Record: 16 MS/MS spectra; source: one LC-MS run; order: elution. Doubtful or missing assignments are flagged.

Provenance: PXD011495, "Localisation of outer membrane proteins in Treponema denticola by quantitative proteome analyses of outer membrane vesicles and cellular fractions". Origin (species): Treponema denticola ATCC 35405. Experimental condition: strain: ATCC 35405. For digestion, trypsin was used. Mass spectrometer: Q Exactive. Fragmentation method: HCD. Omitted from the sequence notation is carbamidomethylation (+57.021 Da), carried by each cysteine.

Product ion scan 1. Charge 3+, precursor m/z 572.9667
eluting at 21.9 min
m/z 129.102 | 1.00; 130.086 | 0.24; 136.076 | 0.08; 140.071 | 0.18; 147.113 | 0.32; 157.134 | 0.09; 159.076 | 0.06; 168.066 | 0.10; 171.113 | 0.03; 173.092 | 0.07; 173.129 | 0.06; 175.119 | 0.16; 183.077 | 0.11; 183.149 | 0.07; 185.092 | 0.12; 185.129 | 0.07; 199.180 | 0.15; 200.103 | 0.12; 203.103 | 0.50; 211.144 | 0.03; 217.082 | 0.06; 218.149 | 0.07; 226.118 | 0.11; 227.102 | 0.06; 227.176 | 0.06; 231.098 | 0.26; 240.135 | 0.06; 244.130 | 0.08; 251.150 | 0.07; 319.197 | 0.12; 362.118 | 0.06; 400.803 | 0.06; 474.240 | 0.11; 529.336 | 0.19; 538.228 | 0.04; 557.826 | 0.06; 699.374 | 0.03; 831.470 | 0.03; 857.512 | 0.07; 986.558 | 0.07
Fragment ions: 147.113 (y1), 218.149 (y2), 319.197 (y3), 529.336 (y5), 857.512 (y8), 986.558 (y9), 557.826 (y10^2), 231.098 (b2), 129.102 (y1-H2O), 130.086 (y1-NH3), 699.374 (y13-NH3^2), 203.103 (a2)
Top candidate: TEAQGDKEAEKPLTAK with an M+1 precursor
Estimated confidence: 0.99
Mods: none | Explained intensity: 56% | From protein: Thioredoxin domain-containing protein (TDE_2372, Q73K50) | Residues: 24-39 | Observed mass: 1715.878 Da (M+1 peak)

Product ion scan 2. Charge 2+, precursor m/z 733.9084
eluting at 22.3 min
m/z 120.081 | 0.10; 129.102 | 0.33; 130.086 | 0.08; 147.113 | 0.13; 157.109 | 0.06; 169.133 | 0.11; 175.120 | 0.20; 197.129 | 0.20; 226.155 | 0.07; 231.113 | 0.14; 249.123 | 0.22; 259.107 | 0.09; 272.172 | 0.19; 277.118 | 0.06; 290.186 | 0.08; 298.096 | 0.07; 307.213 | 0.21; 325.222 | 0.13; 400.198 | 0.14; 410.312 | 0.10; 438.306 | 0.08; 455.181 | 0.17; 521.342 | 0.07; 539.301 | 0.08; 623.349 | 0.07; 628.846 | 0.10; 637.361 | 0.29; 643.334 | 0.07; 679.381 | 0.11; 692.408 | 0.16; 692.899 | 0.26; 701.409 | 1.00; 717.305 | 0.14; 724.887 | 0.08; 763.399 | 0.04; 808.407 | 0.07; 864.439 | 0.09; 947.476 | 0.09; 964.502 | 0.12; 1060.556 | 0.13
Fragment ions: 175.120 (y1), 272.172 (y2), 679.381 (y6), 226.155 (b2), 325.222 (b3), 438.306 (b4), 157.109 (y1-H2O), 763.399 (y7-NH3), 864.439 (y8-NH3), 307.213 (b3-H2O), 521.342 (b5-CH4SO), 964.502 (b9-NH3), 410.312 (a4), 701.409 (precursor-CH4SO^2), 724.887 (precursor-NH3^2)
Top candidate: KPVIM(+15.99)TTHGGRPR with an M+1 precursor
Estimated confidence: 0.99
Mods: oxidation on M5 | Explained intensity: 43% | From protein: Citrate lyase alpha chain (citF, Q73M78) | Residues: 129-141 | Observed mass: 1465.802 Da (M+1 peak)

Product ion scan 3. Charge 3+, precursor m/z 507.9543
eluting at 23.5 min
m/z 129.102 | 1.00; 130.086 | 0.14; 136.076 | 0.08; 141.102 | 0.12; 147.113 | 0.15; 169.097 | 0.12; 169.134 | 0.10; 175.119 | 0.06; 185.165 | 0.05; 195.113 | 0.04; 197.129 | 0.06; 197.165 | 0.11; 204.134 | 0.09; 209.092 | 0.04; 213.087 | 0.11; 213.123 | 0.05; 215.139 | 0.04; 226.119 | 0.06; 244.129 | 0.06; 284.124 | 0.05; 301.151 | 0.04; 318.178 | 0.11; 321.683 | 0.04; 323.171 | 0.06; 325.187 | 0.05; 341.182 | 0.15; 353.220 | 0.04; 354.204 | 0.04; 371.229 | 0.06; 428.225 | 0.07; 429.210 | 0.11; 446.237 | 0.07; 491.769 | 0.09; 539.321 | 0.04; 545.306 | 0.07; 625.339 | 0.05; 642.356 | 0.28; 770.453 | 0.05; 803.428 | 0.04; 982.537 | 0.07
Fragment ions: 147.113 (y1), 204.134 (y2), 318.178 (y3), 446.237 (y4), 545.306 (y5), 642.356 (y6), 321.683 (y6^2), 770.453 (y7), 982.537 (y9), 491.769 (y9^2), 371.229 (b3), 539.321 (b5), 129.102 (y1-H2O), 130.086 (y1-NH3), 301.151 (y3-NH3), 428.225 (y4-H2O), 429.210 (y4-NH3), 353.220 (b3-H2O), 354.204 (b3-NH3), 284.124 (int APD), 325.187 (int PVQ), 341.182 (int PDK)
Top candidate: KIEPAPDKPVQNGK with an M+1 precursor
Estimated confidence: 0.99
Mods: none | Explained intensity: 70% | From protein: DUF2804 domain-containing protein (TDE_2551, Q73JY8) | Residues: 10-23 | Observed mass: 1520.841 Da (M+1 peak)

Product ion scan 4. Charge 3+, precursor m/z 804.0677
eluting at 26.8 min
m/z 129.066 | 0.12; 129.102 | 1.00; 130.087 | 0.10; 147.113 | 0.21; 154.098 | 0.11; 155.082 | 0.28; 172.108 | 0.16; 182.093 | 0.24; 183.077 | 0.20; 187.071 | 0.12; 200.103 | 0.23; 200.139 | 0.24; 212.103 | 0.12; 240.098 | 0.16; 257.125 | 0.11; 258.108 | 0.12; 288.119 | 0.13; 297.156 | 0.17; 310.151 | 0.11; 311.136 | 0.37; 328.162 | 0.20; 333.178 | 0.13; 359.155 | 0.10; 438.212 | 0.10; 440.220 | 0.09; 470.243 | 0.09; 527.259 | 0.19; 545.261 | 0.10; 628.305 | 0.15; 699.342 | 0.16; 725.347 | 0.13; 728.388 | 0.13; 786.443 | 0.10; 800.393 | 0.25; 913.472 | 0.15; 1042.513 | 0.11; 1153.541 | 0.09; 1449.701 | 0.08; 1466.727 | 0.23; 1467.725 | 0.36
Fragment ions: 147.113 (y1), 333.178 (y3), 470.243 (y4), 527.259 (y5), 628.305 (y6), 699.342 (y7), 800.393 (y8), 913.472 (y9), 1042.513 (y10), 1466.727 (y14), 200.103 (b2), 328.162 (b3), 129.102 (y1-H2O), 130.087 (y1-NH3), 1153.541 (y11-NH3), 1449.701 (y14-NH3), 725.347 (y14-NH3^2), 182.093 (b2-H2O), 183.077 (b2-NH3), 310.151 (b3-H2O), 311.136 (b3-NH3), 438.212 (b4-H2O), 172.108 (a2), 187.071 (int GE), 200.139 (int AK), 240.098 (int QE-H2O), 257.125 (int QQ), 258.108 (int QE), 288.119 (int TGE), 297.156 (int PAQ), 359.155 (int TGEA), 1467.725 (y14 isotope)
Top candidate: QAQQTGEAKPAQQELTATGHADK with an M+2 precursor
Estimated confidence: 0.99
Mods: none | Explained intensity: 86% | From protein: proton-translocating NAD(P)(+) transhydrogenase (pntB, Q73NG4) | Residues: 296-318 | Observed mass: 2409.181 Da (M+2 peak)

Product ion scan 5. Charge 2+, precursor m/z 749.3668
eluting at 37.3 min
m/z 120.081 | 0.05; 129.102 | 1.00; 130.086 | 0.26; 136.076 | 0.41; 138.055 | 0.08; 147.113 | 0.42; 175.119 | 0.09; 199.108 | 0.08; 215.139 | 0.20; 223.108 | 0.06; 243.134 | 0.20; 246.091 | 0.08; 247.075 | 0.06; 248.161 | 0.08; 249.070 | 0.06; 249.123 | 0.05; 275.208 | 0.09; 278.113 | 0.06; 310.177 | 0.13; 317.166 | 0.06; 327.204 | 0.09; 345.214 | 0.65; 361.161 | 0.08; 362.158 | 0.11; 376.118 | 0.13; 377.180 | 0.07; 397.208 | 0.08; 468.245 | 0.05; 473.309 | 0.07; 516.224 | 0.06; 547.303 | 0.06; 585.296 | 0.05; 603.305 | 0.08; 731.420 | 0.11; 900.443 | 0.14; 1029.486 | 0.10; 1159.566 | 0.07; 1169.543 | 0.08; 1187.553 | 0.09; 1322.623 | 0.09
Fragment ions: 147.113 (y1), 310.177 (y2), 397.208 (y3), 468.245 (y4), 243.134 (b2), 900.443 (b8), 1029.486 (b9), 1187.553 (b11), 129.102 (y1-H2O), 130.086 (y1-NH3), 1169.543 (b11-H2O), 215.139 (a2), 1159.566 (a11), 136.076 (imm(Y))
Top candidate: IEISDRADEASYK with an M+1 precursor
Estimated confidence: 0.99
Mods: none | Explained intensity: 56% | From protein: Conserved domain protein (TDE_1862, Q73LK0) | Residues: 107-119 | Observed mass: 1496.719 Da (M+1 peak)

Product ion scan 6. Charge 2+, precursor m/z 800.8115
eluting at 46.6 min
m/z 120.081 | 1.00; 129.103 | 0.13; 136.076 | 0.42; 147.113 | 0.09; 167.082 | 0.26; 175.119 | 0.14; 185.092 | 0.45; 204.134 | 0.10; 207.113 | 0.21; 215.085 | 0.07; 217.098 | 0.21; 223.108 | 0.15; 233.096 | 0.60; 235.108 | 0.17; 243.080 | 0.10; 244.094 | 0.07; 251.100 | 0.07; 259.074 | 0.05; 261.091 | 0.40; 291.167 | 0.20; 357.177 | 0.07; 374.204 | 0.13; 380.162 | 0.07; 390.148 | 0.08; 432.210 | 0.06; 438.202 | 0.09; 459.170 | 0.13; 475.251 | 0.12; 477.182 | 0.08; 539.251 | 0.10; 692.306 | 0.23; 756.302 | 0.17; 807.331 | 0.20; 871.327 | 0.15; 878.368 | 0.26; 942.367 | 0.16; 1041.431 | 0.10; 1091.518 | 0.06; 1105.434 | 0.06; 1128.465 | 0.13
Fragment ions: 147.113 (y1), 204.134 (y2), 291.167 (y3), 438.202 (y4), 539.251 (y5), 756.302 (y7), 871.327 (y8), 942.367 (y9), 1105.434 (y10), 261.091 (b2), 129.103 (y1-H2O), 374.204 (y4-CH4SO), 475.251 (y5-CH4SO), 692.306 (y7-CH4SO), 807.331 (y8-CH4SO), 878.368 (y9-CH4SO), 1041.431 (y10-CH4SO), 1128.465 (y11-CH4SO), 243.080 (b2-H2O), 390.148 (b3-H2O), 477.182 (b4-H2O), 233.096 (a2), 380.162 (a3), 207.113 (int FS-CO), 217.098 (int FS-H2O), 235.108 (int FS), 244.094 (int ADG), 120.081 (imm(F)), 136.076 (imm(Y))
Top candidate: EMFSYADGCTM(+15.99)SGK with an M+1 precursor
Estimated confidence: 0.99
Mods: oxidation on M11 | Explained intensity: 79% | From protein: Tyrosine phenol-lyase (tpl, Q73NN4) | Residues: 246-259 | Observed mass: 1599.608 Da (M+1 peak)

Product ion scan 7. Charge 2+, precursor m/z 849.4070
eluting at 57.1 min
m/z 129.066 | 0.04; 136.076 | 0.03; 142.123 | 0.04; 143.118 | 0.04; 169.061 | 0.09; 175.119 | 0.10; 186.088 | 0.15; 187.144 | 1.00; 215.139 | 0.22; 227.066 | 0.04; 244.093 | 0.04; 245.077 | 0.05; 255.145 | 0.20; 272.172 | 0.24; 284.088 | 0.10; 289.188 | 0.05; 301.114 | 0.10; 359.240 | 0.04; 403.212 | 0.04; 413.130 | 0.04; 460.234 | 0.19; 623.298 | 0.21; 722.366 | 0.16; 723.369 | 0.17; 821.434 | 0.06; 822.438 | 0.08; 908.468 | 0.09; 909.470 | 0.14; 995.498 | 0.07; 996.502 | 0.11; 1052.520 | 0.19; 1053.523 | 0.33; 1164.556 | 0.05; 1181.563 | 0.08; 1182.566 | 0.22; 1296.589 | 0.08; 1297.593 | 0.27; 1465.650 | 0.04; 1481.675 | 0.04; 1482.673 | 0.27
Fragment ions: 175.119 (y1), 272.172 (y2), 403.212 (y3), 460.234 (y4), 623.298 (y5), 722.366 (y6), 821.434 (y7), 908.468 (y8), 995.498 (y9), 1052.520 (y10), 1181.563 (y11), 1296.589 (y12), 1481.675 (y14), 215.139 (b2), 255.145 (y2-NH3), 187.144 (a2), 186.088 (int GQ), 227.066 (int DE-H2O), 244.093 (int QD), 245.077 (int DE), 301.114 (int GQD), 136.076 (imm(Y)), 723.369 (y6 isotope), 822.438 (y7 isotope), 909.470 (y8 isotope), 996.502 (y9 isotope), 1053.523 (y10 isotope), 1182.566 (y11 isotope), 1297.593 (y12 isotope), 1482.673 (y14 isotope)
Top candidate: TIGQDEGSSVVYGMPR with an M+2 precursor
Estimated confidence: 0.99
Mods: none | Explained intensity: 90% | From protein: Protein-glutamate methylesterase/protein-glutamine glutaminase (cheB, P62646) | Residues: 328-343 | Observed mass: 1696.799 Da (M+2 peak)

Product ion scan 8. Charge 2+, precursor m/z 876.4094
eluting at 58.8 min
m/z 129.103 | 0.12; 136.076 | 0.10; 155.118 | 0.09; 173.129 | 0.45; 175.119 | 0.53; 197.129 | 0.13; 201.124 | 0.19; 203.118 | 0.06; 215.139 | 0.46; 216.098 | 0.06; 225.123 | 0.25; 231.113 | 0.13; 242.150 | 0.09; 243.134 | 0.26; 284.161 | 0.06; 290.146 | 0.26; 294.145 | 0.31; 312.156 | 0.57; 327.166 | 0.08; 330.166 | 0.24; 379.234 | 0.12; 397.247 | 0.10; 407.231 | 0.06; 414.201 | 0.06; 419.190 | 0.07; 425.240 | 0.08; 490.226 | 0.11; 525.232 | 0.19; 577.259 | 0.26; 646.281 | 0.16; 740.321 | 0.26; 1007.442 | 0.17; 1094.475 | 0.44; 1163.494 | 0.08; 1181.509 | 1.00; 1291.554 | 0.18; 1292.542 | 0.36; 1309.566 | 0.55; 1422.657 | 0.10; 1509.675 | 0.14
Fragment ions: 175.119 (y1), 290.146 (y2), 419.190 (y3), 490.226 (y4), 577.259 (y5), 740.321 (y6), 1007.442 (y9), 1094.475 (y10), 1181.509 (y11), 1309.566 (y12), 1422.657 (y13), 1509.675 (y14), 243.134 (b2), 330.166 (b3), 1163.494 (y11-H2O), 1291.554 (y12-H2O), 1292.542 (y12-NH3), 646.281 (y12-H2O^2), 225.123 (b2-H2O), 312.156 (b3-H2O), 425.240 (b4-H2O), 215.139 (a2), 173.129 (int LS-CO), 201.124 (int LS), 216.098 (int QS), 242.150 (int IQ), 136.076 (imm(Y))
Top candidate: ELSIQSSN(-17.03)GIYSAEDR
Estimated confidence: 0.70
Observed mass: 1750.804 Da

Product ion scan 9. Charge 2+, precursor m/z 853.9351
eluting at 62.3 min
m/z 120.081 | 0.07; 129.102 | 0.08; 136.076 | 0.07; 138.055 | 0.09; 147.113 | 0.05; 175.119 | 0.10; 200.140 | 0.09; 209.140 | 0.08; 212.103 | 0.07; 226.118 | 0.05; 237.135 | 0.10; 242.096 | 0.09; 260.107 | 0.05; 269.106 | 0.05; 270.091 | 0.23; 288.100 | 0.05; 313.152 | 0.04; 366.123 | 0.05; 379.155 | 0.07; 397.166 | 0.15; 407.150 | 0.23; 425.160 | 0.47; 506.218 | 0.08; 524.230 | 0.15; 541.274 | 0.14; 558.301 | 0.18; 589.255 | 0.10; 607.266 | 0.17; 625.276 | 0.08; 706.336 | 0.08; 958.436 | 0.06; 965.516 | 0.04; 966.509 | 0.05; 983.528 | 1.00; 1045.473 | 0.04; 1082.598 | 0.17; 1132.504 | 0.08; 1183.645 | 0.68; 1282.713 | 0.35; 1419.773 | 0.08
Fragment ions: 175.119 (y1), 558.301 (y5), 983.528 (y9), 1082.598 (y10), 1183.645 (y11), 1282.713 (y12), 1419.773 (y13), 288.100 (b2), 425.160 (b3), 524.230 (b4), 625.276 (b5), 541.274 (y5-NH3), 965.516 (y9-H2O), 966.509 (y9-NH3), 270.091 (b2-H2O), 407.150 (b3-H2O), 506.218 (b4-H2O), 607.266 (b5-H2O), 706.336 (b6-H2O), 260.107 (a2), 397.166 (a3), 209.140 (int HV-CO), 226.118 (int PQ), 237.135 (int HV), 269.106 (int MH), 313.152 (int PTN)
Top candidate: (+42.01)-NMHVTVPTNIPQASR
Estimated confidence: 0.80
Observed mass: 1705.856 Da

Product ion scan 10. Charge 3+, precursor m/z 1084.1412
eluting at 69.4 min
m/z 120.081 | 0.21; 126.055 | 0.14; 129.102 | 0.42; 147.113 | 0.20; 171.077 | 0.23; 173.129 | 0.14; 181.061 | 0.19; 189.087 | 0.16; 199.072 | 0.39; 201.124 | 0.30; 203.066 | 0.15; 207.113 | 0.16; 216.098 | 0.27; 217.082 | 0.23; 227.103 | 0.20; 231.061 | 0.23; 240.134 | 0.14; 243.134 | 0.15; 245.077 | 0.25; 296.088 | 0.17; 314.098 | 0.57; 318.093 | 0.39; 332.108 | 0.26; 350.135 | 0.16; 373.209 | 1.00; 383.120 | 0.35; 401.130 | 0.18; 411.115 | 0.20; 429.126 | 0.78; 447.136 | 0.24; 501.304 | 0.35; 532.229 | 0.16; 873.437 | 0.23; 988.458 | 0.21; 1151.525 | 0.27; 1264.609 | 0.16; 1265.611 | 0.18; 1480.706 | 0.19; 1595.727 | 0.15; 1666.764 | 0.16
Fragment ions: 147.113 (y1), 373.209 (y3), 501.304 (y4), 873.437 (y7), 988.458 (y8), 1151.525 (y9), 1264.609 (y10), 217.082 (b2), 332.108 (b3), 447.136 (b4), 129.102 (y1-H2O), 199.072 (b2-H2O), 314.098 (b3-H2O), 429.126 (b4-H2O), 189.087 (a2), 173.129 (int LS-CO), 201.124 (int LS), 203.066 (int SD), 216.098 (int SQ), 227.103 (int PE), 231.061 (int DD), 243.134 (int LE), 245.077 (int DE), 318.093 (int SDD), 350.135 (int SFD), 120.081 (imm(F)), 1265.611 (y10 isotope)
Top candidate: ESDDLSFDESLESQADSQLYDNEEKPEK with an M+3 precursor
Estimated confidence: 0.75
Other contenders: ESDDLSFDESLESQADSQ(+0.98)LYDNEEKPEK with an M+2 precursor (confidence 0.15)
The extra dalton could be deamidation or an isotope peak.
From protein: LysM domain protein (TDE_2281, Q73KD7) | Residues: 140-167 | Observed mass: 3249.402 Da (M+3 peak)

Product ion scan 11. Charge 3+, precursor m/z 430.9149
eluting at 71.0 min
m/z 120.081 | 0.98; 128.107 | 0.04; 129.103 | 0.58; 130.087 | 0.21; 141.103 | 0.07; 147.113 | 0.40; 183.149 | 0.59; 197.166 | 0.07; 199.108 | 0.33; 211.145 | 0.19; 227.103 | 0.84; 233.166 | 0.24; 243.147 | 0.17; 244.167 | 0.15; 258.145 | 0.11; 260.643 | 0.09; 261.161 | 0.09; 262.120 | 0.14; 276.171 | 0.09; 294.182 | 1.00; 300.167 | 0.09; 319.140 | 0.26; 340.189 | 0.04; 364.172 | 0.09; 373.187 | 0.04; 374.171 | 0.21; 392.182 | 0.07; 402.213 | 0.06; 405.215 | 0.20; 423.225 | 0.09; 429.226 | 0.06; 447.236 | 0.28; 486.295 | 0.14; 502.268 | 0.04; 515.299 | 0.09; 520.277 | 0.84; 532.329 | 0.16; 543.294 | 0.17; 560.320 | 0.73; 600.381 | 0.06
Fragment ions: 147.113 (y1), 294.182 (y2), 423.225 (y3), 520.277 (y4), 260.643 (y4^2), 243.147 (b2), 447.236 (b4), 560.320 (b5), 129.103 (y1-H2O), 130.087 (y1-NH3), 276.171 (y2-H2O), 405.215 (y3-H2O), 502.268 (y4-H2O), 373.187 (b3-NH3), 429.226 (b4-H2O), 543.294 (b5-NH3), 532.329 (a5), 183.149 (int IP-CO), 199.108 (int PE-CO), 211.145 (int IP), 227.103 (int PE), 262.120 (int NF), 319.140 (int NFG), 340.189 (int IPE), 374.171 (int PEF), 120.081 (imm(F))
Top candidate: KNFGIPIPEFK with an M+1 precursor
Estimated confidence: 0.99
Mods: none | Explained intensity: 86% | From protein: Beta sliding clamp (dnaN, Q73R60) | Residues: 182-192 | Observed mass: 1289.723 Da (M+1 peak)

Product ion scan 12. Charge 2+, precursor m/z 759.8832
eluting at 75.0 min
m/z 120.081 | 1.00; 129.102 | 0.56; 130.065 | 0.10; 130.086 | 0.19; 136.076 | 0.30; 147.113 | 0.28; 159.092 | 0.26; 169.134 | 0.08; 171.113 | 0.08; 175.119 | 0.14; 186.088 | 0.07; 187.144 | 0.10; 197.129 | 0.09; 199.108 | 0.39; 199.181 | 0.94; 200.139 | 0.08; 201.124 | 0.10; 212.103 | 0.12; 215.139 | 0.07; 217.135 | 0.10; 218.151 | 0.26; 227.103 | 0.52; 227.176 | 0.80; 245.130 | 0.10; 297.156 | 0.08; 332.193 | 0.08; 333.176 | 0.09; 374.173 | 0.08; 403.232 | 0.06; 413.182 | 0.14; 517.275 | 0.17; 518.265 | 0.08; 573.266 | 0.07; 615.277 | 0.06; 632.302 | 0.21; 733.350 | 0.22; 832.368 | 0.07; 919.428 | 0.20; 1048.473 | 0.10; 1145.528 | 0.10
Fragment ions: 147.113 (y1), 218.151 (y2), 332.193 (y3), 403.232 (y4), 517.275 (y5), 632.302 (y6), 733.350 (y7), 919.428 (y8), 1048.473 (y9), 1145.528 (y10), 573.266 (y10^2), 227.176 (b2), 129.102 (y1-H2O), 130.086 (y1-NH3), 200.139 (y2-H2O), 201.124 (y2-NH3), 615.277 (y6-NH3), 199.181 (a2), 186.088 (int NA), 199.108 (int PE-CO), 217.135 (int FP-CO), 227.103 (int PE), 245.130 (int FP), 374.173 (int FPE), 413.182 (int PEW), 120.081 (imm(F)), 159.092 (imm(W))
Top candidate: ILFPEWTN(+0.98)NANAK
Estimated confidence: 0.85
Other contenders: ILFPEWTNN(+0.98)ANAK (confidence 0.10)
Localization is not certain.
Mods: deamidation on N8 | Explained intensity: 84% | From protein: Flagellar filament outer layer protein (flaA, Q73M00) | Residues: 120-132 | Observed mass: 1517.752 Da

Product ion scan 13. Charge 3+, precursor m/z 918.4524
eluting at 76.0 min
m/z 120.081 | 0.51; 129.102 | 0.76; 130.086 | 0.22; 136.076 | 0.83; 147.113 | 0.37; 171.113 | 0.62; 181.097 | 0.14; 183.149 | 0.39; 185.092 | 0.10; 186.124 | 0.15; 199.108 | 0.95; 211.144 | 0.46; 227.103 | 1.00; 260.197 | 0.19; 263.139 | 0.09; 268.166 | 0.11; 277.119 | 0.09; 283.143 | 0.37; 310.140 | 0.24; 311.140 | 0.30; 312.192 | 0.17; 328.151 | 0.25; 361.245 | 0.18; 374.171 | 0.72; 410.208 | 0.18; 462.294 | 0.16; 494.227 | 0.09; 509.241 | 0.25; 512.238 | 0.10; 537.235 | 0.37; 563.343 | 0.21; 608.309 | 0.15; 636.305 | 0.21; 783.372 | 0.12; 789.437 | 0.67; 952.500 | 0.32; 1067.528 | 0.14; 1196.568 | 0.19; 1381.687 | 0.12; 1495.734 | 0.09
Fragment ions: 147.113 (y1), 260.197 (y2), 361.245 (y3), 462.294 (y4), 563.343 (y5), 789.437 (y7), 952.500 (y8), 1067.528 (y9), 1196.568 (y10), 1381.687 (y12), 1495.734 (y13), 211.144 (b2), 312.192 (b3), 129.102 (y1-H2O), 130.086 (y1-NH3), 183.149 (a2), 171.113 (int PT-CO), 181.097 (int PT-H2O), 186.124 (int GK), 199.108 (int PT), 227.103 (int PE), 263.139 (int YV), 277.119 (int EF), 283.143 (int FY-CO), 310.140 (int TPE-H2O), 311.140 (int FY), 328.151 (int TPE), 374.171 (int PEF), 410.208 (int FYV), 537.235 (int PEFY), 636.305 (int PEFYV), 783.372 (int PEFYVF), 120.081 (imm(F)), 136.076 (imm(Y))
Top candidate: IPTPEFYVFYNGKEDYPETTTLK with an M+1 precursor
Estimated confidence: 0.98
Mods: none | Explained intensity: 94% | From protein: Transposase (putative) YhgA-like domain-containing protein (TDE_1938, Q73LC7) | Residues: 113-135 | Observed mass: 2752.335 Da (M+1 peak)

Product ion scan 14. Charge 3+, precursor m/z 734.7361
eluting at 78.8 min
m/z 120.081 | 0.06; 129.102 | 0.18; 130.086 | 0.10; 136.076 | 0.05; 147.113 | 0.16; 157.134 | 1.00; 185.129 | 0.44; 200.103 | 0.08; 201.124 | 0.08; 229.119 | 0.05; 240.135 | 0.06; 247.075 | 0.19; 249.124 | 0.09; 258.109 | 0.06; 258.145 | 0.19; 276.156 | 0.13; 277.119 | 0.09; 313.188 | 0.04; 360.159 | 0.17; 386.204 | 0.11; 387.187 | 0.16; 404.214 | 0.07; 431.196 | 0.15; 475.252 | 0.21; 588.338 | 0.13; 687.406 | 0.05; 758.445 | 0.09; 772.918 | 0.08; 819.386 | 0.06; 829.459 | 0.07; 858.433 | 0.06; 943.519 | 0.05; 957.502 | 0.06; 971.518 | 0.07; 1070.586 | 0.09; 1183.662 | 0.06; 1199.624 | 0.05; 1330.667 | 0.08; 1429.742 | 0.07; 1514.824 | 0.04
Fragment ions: 147.113 (y1), 276.156 (y2), 404.214 (y3), 475.252 (y4), 588.338 (y5), 687.406 (y6), 758.445 (y7), 772.918 (y14^2), 829.459 (y15^2), 943.519 (y17^2), 185.129 (b2), 431.196 (b4), 1330.667 (b12), 129.102 (y1-H2O), 130.086 (y1-NH3), 258.145 (y2-H2O), 386.204 (y3-H2O), 387.187 (y3-NH3), 157.134 (a2), 200.103 (int AQ), 201.124 (int IS), 229.119 (int DI), 247.075 (int MD), 258.109 (int QE), 313.188 (int LAQ), 360.159 (int IMD)
Top candidate: AIMDIISLDRDSIAVLAQEK with an M+1 precursor
Estimated confidence: 0.99
Mods: none | Explained intensity: 82% | From protein: Protein HflK (TDE_1332, Q73N24) | Residues: 156-175 | Observed mass: 2201.186 Da (M+1 peak)

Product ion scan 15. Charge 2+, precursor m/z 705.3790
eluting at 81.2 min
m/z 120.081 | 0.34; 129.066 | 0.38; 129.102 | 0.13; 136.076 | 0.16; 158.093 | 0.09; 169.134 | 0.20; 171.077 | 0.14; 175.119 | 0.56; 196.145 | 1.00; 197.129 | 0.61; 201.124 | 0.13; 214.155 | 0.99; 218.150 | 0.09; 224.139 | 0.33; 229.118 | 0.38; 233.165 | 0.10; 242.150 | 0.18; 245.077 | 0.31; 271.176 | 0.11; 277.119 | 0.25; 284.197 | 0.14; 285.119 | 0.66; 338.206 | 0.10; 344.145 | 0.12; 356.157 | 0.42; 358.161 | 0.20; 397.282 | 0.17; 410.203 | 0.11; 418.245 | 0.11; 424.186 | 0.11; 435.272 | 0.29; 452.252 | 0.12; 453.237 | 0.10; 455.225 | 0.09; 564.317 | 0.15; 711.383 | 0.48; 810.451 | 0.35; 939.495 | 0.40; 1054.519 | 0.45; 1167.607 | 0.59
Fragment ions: 175.119 (y1), 435.272 (y3), 564.317 (y4), 711.383 (y5), 810.451 (y6), 939.495 (y7), 1054.519 (y8), 1167.607 (y9), 242.150 (b2), 158.093 (y1-NH3), 271.176 (y2-NH3), 418.245 (y3-NH3), 224.139 (b2-H2O), 338.206 (b3-NH3), 452.252 (b4-H2O), 453.237 (b4-NH3), 214.155 (a2), 201.124 (int LD-CO), 229.118 (int LD), 245.077 (int DE), 277.119 (int FE), 344.145 (int DEV), 358.161 (int LDE), 424.186 (int FEF), 120.081 (imm(F))
Top candidate: QILDEVFEFIR with an M+1 precursor
Estimated confidence: 0.99
Mods: none | Explained intensity: 62% | From protein: Serine aminopeptidase S33 domain-containing protein (TDE_0371, Q73QS2) | Residues: 368-378 | Observed mass: 1408.743 Da (M+1 peak)

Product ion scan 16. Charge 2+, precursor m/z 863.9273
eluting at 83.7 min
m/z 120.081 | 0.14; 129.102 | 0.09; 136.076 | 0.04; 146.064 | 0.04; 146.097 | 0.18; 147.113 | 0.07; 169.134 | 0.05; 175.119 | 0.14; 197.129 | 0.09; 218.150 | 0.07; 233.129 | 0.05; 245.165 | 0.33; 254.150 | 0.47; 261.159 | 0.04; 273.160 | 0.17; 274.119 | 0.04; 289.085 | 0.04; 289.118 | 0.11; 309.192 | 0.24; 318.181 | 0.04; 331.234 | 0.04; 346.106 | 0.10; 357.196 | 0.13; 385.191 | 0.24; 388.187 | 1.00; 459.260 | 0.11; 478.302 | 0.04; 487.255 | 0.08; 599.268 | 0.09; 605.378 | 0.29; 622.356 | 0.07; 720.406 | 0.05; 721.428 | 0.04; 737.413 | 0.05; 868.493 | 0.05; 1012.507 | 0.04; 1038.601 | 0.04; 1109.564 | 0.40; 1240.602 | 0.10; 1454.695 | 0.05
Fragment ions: 175.119 (y1), 605.378 (y5), 720.406 (y6), 1012.507 (y8), 1109.564 (y9), 1240.602 (y10), 1454.695 (y12), 273.160 (b2), 388.187 (b3), 487.255 (b4), 245.165 (a2), 459.260 (a4), 261.159 (int FL), 318.181 (int GFL), 120.081 (imm(F)), 136.076 (imm(Y))
Top candidate: (+26.02)-VFDVMPYEDGFLLR
Estimated confidence: 0.85
Mods: an acetaldehyde adduct on the N-terminus | Explained intensity: 56% | From protein: Phosphoribulokinase/uridine kinase family protein (TDE_2289, Q73KC9) | Residues: 193-206 | Observed mass: 1725.840 Da